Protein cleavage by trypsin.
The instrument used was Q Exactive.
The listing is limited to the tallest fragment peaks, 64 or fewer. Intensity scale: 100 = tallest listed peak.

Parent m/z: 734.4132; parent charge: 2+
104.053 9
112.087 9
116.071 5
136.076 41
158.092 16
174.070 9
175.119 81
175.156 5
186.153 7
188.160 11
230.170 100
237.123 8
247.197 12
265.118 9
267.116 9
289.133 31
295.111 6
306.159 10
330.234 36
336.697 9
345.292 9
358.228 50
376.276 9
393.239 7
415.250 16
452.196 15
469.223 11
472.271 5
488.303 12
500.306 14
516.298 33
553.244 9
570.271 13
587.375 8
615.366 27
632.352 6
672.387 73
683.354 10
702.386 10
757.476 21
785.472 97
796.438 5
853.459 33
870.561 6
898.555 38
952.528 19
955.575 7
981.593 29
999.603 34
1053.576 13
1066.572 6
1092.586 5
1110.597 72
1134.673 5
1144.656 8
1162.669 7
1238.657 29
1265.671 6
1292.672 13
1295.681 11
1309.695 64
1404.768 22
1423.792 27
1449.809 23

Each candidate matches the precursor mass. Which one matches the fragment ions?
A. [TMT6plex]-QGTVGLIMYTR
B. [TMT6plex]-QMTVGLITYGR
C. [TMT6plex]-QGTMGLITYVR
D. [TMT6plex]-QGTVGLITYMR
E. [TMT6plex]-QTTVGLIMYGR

D. The b and y ion matches total 15 for A, 3 for B, 7 for C, 19 for D and 3 for E.

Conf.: 0.99
Peak annotations:
  104.05 immonium M
  112.09 immonium R-NH3
  136.08 immonium Y
  158.09 y1-NH3
  175.12 y1
  230.17 whole tag
  237.12 internal TY-CO
  265.12 internal TY
  267.12 internal YM-CO
  289.13 y2-NH3
  295.11 internal YM
  306.16 y2
  330.23 a1
  358.23 b1
  415.25 b2
  452.20 y3-NH3
  469.22 y3
  488.30 a3
  516.30 b3
  553.24 y4-NH3
  570.27 y4
  587.38 a4
  615.37 b4
  672.39 b5
  683.35 y5
  757.48 a6
  785.47 b6
  796.44 y6
  853.46 y7
  870.56 a7
  898.56 b7
  952.53 y8
  981.59 b8-H2O
  999.60 b8
  1053.58 y9
  1092.59 y10-H2O
  1110.60 y10
  1134.67 a9
  1144.66 b9-H2O
  1162.67 b9